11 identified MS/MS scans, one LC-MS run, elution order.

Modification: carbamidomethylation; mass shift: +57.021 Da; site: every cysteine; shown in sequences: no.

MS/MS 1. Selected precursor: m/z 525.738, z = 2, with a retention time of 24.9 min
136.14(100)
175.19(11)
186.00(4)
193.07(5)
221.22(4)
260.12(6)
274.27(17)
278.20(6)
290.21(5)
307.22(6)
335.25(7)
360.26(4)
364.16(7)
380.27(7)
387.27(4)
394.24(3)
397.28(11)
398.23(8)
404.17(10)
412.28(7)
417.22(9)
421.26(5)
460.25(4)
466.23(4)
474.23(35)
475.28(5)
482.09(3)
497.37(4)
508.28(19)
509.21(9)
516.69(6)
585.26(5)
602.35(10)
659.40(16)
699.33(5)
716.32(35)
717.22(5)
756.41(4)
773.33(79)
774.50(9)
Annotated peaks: [(175.19, "y1"), (360.26, "y3"), (417.22, "y4"), (474.23, "y5"), (602.35, "y6"), (659.40, "y7"), (716.32, "y8"), (773.33, "y9"), (387.27, "y9²⁺"), (497.37, "y11²⁺"), (278.20, "b3"), (335.25, "b4"), (585.26, "y6-NH3"), (699.33, "y8-NH3"), (756.41, "y9-NH3"), (260.12, "b3-H2O"), (307.22, "a4"), (364.16, "a5"), (421.26, "a6"), (136.14, "Y immonium"), (475.28, "y5 isotope"), (717.22, "y8 isotope"), (774.50, "y9 isotope")]
Best candidate: GGYGGGQGGGQR
Match probability: 0.99

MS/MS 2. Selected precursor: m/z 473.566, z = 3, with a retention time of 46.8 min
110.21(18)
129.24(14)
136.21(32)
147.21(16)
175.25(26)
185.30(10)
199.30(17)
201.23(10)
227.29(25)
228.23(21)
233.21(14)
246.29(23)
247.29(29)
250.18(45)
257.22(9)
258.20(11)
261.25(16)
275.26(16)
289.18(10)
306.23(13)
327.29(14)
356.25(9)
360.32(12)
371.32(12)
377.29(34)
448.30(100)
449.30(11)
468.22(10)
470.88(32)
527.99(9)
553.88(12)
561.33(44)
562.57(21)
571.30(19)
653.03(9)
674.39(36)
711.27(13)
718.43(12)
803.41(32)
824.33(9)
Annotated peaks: [(175.25, "y1"), (306.23, "y2"), (377.29, "y3"), (448.30, "y4"), (561.33, "y5"), (674.39, "y6"), (803.41, "y7"), (470.88, "y8²⁺"), (527.99, "y9²⁺"), (571.30, "y10²⁺"), (653.03, "y11²⁺"), (289.18, "y2-NH3"), (250.18, "a2"), (110.21, "H immonium"), (136.21, "Y immonium"), (449.30, "y4 isotope")]
Best candidate: NYSNHELIAAMR
Match probability: 0.99

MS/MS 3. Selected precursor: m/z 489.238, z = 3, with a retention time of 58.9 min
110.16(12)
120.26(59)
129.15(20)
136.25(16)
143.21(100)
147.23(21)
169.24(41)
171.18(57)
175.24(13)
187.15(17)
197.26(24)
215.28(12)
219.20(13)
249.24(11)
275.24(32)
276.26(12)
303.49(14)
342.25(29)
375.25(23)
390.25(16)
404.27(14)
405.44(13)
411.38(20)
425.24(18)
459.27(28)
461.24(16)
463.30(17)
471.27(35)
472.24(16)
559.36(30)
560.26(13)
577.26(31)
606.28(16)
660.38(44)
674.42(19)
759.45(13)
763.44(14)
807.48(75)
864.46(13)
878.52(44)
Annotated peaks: [(147.23, "y1"), (463.30, "y4"), (577.26, "y5"), (171.18, "b2"), (660.38, "b12²⁺"), (129.15, "y1-H2O"), (143.21, "a2"), (120.26, "F immonium")]
Best candidate: AVPVFDM(ox)LNDNSK
Match probability: 0.90

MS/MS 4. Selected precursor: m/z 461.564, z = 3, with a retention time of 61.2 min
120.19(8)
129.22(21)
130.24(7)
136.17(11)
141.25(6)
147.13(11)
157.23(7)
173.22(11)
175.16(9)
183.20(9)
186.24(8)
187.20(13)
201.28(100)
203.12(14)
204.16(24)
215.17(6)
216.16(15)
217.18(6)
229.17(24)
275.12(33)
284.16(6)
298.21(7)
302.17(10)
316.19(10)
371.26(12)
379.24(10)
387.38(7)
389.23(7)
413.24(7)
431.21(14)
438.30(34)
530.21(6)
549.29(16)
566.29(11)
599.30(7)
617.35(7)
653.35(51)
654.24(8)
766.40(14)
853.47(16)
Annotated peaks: [(147.13, "y1"), (204.16, "y2"), (275.12, "y3"), (438.30, "y4"), (566.29, "y5"), (653.35, "y6"), (766.40, "y7"), (853.47, "y8"), (229.17, "b2"), (316.19, "b3"), (431.21, "b4"), (216.16, "b4²⁺"), (530.21, "b5"), (617.35, "b6"), (186.24, "y2-H2O"), (187.20, "y2-NH3"), (549.29, "y5-NH3"), (298.21, "b3-H2O"), (413.24, "b4-H2O"), (599.30, "b6-H2O"), (201.28, "a2"), (136.17, "Y immonium"), (654.24, "y6 isotope")]
Best candidate: DLSDVSLSQYAGK
Match probability: 0.99

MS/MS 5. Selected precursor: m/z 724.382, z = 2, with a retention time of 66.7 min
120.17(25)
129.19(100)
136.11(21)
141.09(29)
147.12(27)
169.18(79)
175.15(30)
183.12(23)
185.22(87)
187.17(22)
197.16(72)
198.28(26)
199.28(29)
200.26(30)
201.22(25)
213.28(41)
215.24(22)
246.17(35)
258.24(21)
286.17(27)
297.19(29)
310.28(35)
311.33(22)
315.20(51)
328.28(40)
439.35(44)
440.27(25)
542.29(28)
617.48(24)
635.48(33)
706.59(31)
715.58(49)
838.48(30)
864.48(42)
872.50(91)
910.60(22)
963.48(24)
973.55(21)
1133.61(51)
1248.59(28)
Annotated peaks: [(147.12, "y1"), (872.50, "y8"), (973.55, "y9"), (213.28, "b2"), (328.28, "b3"), (129.19, "y1-H2O"), (200.26, "y2-H2O"), (310.28, "b3-H2O"), (185.22, "a2"), (715.58, "prec-H2O²⁺"), (120.17, "F immonium")]
Best candidate: LVDFTPANMQIAK
Match probability: 0.90

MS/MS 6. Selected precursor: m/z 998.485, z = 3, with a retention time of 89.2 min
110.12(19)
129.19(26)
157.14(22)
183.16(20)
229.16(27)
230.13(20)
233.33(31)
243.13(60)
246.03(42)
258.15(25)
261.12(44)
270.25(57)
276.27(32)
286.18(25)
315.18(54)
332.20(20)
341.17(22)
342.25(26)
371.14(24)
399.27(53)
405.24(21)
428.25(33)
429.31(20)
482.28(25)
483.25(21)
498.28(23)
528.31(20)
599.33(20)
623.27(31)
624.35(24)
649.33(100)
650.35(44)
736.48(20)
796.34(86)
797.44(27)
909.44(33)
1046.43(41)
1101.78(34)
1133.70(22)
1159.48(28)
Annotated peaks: [(276.27, "y2"), (405.24, "y3"), (649.33, "y5"), (796.34, "y6"), (909.44, "y7"), (1046.43, "y8"), (1159.48, "y9"), (1133.70, "y19²⁺"), (157.14, "b2"), (270.25, "b3"), (399.27, "b4"), (498.28, "b5"), (258.15, "y2-H2O"), (129.19, "a2"), (371.14, "a4"), (599.33, "a6"), (110.12, "H immonium"), (650.35, "y5 isotope"), (797.44, "y6 isotope")]
Best candidate: GVLEVETPCM(ox)SQATVTDIHLFPFETR
Match probability: 0.90

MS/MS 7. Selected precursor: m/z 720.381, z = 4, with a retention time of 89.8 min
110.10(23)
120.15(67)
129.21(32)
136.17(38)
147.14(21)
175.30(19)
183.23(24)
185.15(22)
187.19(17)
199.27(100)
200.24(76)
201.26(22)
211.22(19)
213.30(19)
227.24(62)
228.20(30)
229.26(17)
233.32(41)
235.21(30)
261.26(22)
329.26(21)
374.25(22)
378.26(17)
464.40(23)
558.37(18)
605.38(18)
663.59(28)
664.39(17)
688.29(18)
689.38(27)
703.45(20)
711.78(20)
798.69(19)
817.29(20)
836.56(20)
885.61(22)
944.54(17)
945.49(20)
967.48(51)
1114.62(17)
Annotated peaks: [(147.14, "y1"), (464.40, "y4"), (688.29, "y6"), (944.54, "y8"), (1114.62, "y10"), (836.56, "y15²⁺"), (227.24, "b2"), (374.25, "b3"), (129.21, "y1-H2O"), (187.19, "y2-NH3"), (199.27, "a2"), (110.10, "H immonium"), (120.15, "F immonium")]
Best candidate: ILFLNNAINHGIFSPLGIQQSHEMGK
Match probability: 0.90

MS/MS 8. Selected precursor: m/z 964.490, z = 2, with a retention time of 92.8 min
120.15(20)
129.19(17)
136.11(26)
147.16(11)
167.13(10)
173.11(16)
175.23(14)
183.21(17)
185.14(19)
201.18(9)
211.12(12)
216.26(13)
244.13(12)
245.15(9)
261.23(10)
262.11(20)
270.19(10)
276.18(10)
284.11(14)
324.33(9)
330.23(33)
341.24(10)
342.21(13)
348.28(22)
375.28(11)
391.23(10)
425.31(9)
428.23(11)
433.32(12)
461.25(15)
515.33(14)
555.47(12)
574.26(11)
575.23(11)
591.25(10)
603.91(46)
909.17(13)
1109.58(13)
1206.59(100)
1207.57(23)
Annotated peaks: [(175.23, "y1"), (1109.58, "y9"), (555.47, "y9²⁺"), (1206.59, "y10"), (603.91, "y10²⁺"), (391.23, "y3-H2O"), (341.24, "b3-H2O"), (342.21, "b3-NH3"), (428.23, "b4-H2O"), (591.25, "b5-H2O"), (244.13, "b2-H2O or y2-H2O"), (262.11, "y2 or b2"), (136.11, "Y immonium"), (1207.57, "y10 isotope")]
Best candidate: FNPSYLPPQLAQYFSR
Match probability: 0.90

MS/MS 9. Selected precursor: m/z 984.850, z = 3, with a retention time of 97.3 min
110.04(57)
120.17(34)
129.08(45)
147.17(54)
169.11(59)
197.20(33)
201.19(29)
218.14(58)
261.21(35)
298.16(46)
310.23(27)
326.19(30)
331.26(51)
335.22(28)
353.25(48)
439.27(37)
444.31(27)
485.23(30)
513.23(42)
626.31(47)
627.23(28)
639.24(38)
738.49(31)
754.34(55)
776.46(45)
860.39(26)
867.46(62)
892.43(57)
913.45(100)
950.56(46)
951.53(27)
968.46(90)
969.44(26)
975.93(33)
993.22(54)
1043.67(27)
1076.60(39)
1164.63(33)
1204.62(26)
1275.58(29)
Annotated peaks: [(147.17, "y1"), (218.14, "y2"), (331.26, "y3"), (444.31, "y4"), (776.46, "y7"), (913.45, "y8"), (1076.60, "y9"), (1204.62, "y10"), (1275.58, "y11"), (993.22, "y18²⁺"), (1043.67, "y19²⁺"), (353.25, "b3"), (513.23, "b4"), (626.31, "b5"), (754.34, "b6"), (867.46, "b7"), (968.46, "b8"), (1164.63, "b10"), (129.08, "y1-H2O"), (201.19, "y2-NH3"), (335.22, "b3-H2O"), (738.49, "b13-H2O²⁺"), (485.23, "a4 or b8²⁺"), (110.04, "H immonium"), (120.17, "F immonium"), (969.44, "b8 isotope")]
Best candidate: SQHCLQLTPVLESLAAQYHGQFILAK
Match probability: 0.99

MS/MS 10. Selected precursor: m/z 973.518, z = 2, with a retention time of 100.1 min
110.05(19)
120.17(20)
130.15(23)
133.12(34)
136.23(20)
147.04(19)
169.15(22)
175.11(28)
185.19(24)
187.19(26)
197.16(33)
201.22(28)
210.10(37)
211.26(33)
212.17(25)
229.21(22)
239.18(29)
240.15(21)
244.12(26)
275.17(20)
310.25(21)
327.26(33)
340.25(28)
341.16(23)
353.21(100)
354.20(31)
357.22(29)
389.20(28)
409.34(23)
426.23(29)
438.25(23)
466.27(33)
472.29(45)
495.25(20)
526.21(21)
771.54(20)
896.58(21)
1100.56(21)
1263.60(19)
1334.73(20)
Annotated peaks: [(175.11, "y1"), (389.20, "y3"), (229.21, "b2"), (357.22, "b3"), (472.29, "b4"), (340.25, "b3-NH3"), (201.22, "a2"), (136.23, "Y immonium")]
Best candidate: DLQDIVYALNQQGVTLR
Match probability: 0.90

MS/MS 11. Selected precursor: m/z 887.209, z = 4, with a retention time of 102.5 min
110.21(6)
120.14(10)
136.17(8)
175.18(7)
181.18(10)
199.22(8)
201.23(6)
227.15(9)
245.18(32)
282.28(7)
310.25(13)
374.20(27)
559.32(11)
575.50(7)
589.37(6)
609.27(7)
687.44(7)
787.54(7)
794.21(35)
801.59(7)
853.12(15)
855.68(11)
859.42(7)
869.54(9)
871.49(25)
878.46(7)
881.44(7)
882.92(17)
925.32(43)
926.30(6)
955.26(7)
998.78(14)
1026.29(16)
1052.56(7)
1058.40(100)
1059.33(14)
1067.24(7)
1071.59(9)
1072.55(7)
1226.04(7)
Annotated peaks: [(175.18, "y1"), (559.32, "y5"), (925.32, "y16²⁺"), (998.78, "y17²⁺"), (1067.24, "y18²⁺"), (1226.04, "y21²⁺"), (855.68, "y22³⁺"), (1026.29, "y27³⁺"), (245.18, "b2"), (374.20, "b3"), (881.44, "y8-H2O"), (227.15, "b2-H2O"), (1058.40, "y28³⁺ or y18-H2O²⁺"), (882.92, "prec-H2O⁴⁺"), (110.21, "H immonium"), (120.14, "F immonium")]
Best candidate: M(ox)PEPPDTVVLGCTHFPLLRDELLQVLPEGTR
Match probability: 0.90

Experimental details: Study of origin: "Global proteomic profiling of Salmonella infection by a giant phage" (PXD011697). The sample originates from Salmonella phage SPN3US. Sample conditions: material: cells; medium: M9CA medium with glucose. Proteolytic enzyme: trypsin. Spectra were acquired on Orbitrap Fusion Lumos. The fragment scans are low resolution (about ±0.5 m/z).